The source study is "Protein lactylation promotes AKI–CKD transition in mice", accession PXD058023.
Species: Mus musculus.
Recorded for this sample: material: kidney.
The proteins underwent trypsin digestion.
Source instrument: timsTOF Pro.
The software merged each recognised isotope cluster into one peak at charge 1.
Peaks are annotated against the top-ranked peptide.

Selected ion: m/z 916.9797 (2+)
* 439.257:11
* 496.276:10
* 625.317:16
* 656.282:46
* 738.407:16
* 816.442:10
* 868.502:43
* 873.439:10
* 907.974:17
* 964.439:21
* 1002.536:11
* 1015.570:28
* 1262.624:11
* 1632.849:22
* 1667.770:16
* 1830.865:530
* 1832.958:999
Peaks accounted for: y7 = 1002.536, y9 +EM = 1262.624, y13 = 1632.849, prec-H2O++ = 907.974, prec = 1832.958
Putative peptide: TVVTGIEMFHK(hib)SLER (25%)
Observed mass: 1831.945 Da